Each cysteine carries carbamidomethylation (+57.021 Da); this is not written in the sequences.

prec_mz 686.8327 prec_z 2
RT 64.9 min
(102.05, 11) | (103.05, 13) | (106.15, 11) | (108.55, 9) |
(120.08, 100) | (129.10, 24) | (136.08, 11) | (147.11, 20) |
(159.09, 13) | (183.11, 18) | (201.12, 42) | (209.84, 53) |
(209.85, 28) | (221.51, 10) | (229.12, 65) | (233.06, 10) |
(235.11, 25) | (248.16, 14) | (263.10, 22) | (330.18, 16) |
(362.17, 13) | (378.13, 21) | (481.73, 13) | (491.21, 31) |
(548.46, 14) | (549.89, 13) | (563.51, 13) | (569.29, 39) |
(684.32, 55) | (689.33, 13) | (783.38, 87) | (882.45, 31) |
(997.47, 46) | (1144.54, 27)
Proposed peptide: LDFDVVDSFSTK (0.99)
Modifications: none
Mass error: -3.6 ppm
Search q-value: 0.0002
Source protein: Protein LONG AFTER FAR-RED 3-like (LOC116297301, A0A6P8I8H4)
Stretches of unproven order: L1-D2, S8-S10
Matched peaks:
(102.05, 11) [?] | (103.05, 13) [?] | (106.15, 11) [?] | (108.55, 9) [?] |
(120.08, 100) [imm(F)] | (129.10, 24) [y1-H2O] | (136.08, 11) [?] | (147.11, 20) [y1] |
(159.09, 13) [?] | (183.11, 18) [?] | (201.12, 42) [a2] | (209.84, 53) [?] |
(209.85, 28) [?] | (221.51, 10) [?] | (229.12, 65) [b2] | (233.06, 10) [?] |
(235.11, 25) [internal-SF] | (248.16, 14) [y2] | (263.10, 22) [internal-DF] | (330.18, 16) [?] |
(362.17, 13) [internal-FDV] | (378.13, 21) [internal-DFD] | (481.73, 13) [?] | (491.21, 31) [b4] |
(548.46, 14) [?] | (549.89, 13) [?] | (563.51, 13) [?] | (569.29, 39) [y5] |
(684.32, 55) [y6] | (689.33, 13) [?] | (783.38, 87) [y7] | (882.45, 31) [y8] |
(997.47, 46) [y9] | (1144.54, 27) [y10]

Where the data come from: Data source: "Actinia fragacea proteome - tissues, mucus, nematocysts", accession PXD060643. Species sampled: Actinia fragacea. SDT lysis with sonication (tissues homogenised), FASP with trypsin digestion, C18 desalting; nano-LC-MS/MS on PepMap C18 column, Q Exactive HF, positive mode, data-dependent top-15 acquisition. Sample conditions: extract: SDT buffer protein extract, trypsin digest. Digestion enzyme: trypsin. The spectra were recorded on Q Exactive HF.